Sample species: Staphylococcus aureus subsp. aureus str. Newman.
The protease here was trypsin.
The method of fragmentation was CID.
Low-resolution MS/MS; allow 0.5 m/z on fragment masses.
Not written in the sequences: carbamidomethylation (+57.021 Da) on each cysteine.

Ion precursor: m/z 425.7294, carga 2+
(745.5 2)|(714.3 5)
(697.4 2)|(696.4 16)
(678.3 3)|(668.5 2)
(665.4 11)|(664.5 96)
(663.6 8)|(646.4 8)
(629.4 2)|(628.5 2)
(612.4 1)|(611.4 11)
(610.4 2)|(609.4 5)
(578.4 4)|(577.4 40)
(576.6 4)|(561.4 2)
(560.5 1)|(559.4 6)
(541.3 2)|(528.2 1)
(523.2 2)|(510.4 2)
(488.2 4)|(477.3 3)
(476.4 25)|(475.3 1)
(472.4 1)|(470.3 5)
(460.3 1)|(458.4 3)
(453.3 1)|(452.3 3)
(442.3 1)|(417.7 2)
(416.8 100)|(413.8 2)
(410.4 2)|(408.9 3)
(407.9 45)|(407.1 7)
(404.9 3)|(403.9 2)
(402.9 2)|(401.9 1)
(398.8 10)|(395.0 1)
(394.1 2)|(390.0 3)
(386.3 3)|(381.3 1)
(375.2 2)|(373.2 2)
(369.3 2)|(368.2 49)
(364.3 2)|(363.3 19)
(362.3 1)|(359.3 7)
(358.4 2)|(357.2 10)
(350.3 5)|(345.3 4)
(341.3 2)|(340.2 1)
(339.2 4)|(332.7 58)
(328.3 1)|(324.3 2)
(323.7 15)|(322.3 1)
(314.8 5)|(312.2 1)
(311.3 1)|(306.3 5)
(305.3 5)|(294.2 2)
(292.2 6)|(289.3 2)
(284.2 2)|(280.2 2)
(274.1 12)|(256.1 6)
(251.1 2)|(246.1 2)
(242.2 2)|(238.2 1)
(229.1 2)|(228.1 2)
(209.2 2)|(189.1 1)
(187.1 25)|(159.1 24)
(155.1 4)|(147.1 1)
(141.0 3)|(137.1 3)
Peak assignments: {"y(1) +K[Label:13C(6)15N(2)]": 155.1, "y(2) +H": 292.2, "y(3) +A": 363.3, "y(4) +L": 476.4, "y(5) +T": 577.4, "y(6) +S": 664.5, "y(6)²⁺": 332.7, "y(7)²⁺ +A": 368.2, "b(2) +DA": 187.1, "b(3) +S": 274.1, "b(4) +T": 375.2, "b(5) +L": 488.2, "b(7) +AH": 696.4, "y(3)-H2O": 345.3, "y(6)-H2O": 646.4, "y(6)-H2O²⁺": 323.7, "b(3)-H2O": 256.1, "b(4)-H2O": 357.2, "b(5)-H2O": 470.3, "b(6)-H2O": 541.3, "b(7)-H2O": 678.3, "a(2)": 159.1, "prec-H2O²⁺": 416.8, "y(3) M+1": 364.3, "y(4) M+1": 477.3, "y(5) M+1": 578.4, "y(6) M+1": 665.4, "b(7) M+1": 697.4}
First choice: DASTLAHK[Label:13C(6)15N(2)] - very strong, 99%
Modified residues: a heavy SILAC label on K8; Share of listed intensity explained: 70%; Bond coverage: 7 of 7; Protein: Alkyl hydroperoxide reductase C (ahpC, P0A0B5); Measured neutral mass: 849.444 Da; Residues the ladder does not order: none